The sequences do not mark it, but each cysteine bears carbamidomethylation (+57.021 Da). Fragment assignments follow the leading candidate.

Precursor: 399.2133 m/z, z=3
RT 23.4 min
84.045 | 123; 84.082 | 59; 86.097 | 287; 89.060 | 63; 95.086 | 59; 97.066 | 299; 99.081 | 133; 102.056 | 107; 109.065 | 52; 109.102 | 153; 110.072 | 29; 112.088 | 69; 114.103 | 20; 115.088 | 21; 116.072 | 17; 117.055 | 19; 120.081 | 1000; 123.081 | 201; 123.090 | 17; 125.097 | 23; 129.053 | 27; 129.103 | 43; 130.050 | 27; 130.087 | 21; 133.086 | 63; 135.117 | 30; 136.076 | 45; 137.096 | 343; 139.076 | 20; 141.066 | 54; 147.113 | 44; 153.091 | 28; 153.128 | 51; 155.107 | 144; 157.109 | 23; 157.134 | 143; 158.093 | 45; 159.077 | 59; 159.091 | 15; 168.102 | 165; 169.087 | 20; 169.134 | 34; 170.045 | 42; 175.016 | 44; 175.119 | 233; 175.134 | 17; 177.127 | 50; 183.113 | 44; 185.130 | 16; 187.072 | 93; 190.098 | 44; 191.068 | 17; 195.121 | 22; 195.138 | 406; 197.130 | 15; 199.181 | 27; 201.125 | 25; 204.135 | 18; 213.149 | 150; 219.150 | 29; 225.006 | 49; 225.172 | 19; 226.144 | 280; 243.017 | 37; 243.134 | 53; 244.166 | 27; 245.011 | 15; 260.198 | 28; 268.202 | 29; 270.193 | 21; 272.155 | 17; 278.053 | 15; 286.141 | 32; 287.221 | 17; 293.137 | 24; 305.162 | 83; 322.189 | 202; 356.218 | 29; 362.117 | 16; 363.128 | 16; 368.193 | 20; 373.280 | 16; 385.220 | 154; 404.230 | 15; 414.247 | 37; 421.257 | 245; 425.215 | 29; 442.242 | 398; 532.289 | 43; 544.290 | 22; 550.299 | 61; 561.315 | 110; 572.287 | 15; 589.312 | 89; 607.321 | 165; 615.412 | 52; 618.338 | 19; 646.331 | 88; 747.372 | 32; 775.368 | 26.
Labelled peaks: 120.081: F immonium, 442.242: b4, 86.097: L/I immonium, 421.257: y3, 175.119: y1, 322.189: y2, 607.321: y5, 385.220: b3, 84.045: E-H2O immonium, 561.315: a5, 102.056: E immonium, 589.312: b5, 646.331: b6, 305.162: y2-NH3, 112.088: R-NH3 immonium, 550.299: y4, 158.093: y1-NH3, 532.289: y4-H2O, 414.247: a4, 286.141: internal-LDG, 425.215: b4-NH3, 775.368: b7, 157.109: y1-H2O, 270.193: b2, 368.193: b3-NH3, 618.338: a6, 572.287: b5-NH3, 404.230: y3-NH3
Likeliest peptide: RLDGFGEVFR, probability 0.99
Modifications: none; Chemical formula: C54H82N16O15; Matched intensity: 46%; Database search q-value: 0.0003; Protein's organism: Nitrospira moscoviensis; Neutral mass: 1194.618 Da; Residues whose order the peaks leave open: R1-L2

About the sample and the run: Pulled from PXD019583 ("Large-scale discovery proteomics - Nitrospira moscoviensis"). The sample was taken from Nitrospira moscoviensis. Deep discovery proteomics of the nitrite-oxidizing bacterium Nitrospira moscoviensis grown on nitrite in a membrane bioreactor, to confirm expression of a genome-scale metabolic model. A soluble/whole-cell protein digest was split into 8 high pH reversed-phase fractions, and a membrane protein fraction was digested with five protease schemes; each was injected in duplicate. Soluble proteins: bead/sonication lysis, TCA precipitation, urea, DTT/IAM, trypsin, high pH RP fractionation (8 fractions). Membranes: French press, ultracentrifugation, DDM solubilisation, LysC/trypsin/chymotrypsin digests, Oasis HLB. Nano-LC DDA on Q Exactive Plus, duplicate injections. Recorded for this sample: strain: M-1; genome: NZ_CP011801.1; material: cells; medium: NOB mineral salts medium with nitrite; setting: membrane bioreactor, steady state; extract: membrane protein fraction (DDM solubilised). Enzyme: trypsin.